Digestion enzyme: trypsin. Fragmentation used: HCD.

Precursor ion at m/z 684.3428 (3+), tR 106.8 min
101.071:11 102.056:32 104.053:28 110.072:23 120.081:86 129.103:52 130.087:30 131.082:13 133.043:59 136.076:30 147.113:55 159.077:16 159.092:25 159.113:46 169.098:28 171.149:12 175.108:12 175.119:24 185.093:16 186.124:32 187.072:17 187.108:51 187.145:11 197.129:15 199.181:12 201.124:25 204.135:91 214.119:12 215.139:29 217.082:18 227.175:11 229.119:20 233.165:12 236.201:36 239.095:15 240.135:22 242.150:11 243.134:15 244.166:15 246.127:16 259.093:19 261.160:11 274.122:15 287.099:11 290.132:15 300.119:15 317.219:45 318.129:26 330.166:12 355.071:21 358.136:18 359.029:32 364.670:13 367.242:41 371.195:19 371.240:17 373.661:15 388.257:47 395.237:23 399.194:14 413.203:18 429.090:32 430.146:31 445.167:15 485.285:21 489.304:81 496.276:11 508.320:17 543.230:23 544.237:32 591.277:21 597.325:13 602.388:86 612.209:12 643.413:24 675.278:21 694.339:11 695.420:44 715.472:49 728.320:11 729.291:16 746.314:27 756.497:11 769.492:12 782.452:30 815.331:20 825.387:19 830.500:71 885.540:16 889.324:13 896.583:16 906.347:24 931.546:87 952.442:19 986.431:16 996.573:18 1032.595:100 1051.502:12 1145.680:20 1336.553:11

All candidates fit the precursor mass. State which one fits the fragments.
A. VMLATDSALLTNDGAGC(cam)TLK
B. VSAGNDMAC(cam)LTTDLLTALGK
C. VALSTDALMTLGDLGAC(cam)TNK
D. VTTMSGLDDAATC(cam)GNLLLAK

It's B: VSAGNDMAC(cam)LTTDLLTALGK.

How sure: 99%
Fragment ions: y1 at 147.113; y2 at 204.135; y3 at 317.219; y3^2 at 159.113; y4 at 388.257; y5 at 489.304; y6 at 602.388; y7 at 715.472; y8 at 830.500; y9 at 931.546; y10 at 1032.595; y11 at 1145.680; b2 at 187.108; b6 at 544.237; b7 at 675.278; b8 at 746.314; b9 at 906.347; b13 at 1336.553; y1-H2O at 129.103; y1-NH3 at 130.087; y2-H2O at 186.124; b2-H2O at 169.098; b3-H2O at 240.135; b8-NH3 at 729.291; b9-NH3 at 889.324; internal SA-CO at 131.082; internal SA at 159.077; internal LT-CO at 187.145; internal LT-H2O at 197.129; internal LL-CO at 199.181; internal DL-CO at 201.124; internal LT at 215.139; internal TD at 217.082; internal LL at 227.175; internal DL at 229.119; internal ALG at 242.150; internal C(cam)L-CO at 246.127; internal C(cam)L at 274.122; internal GND at 287.099; internal TTD-H2O at 300.119; internal TTD at 318.129; internal TDL at 330.166; internal AGND at 358.136; Imm-M at 104.053; Imm-C(cam) at 133.043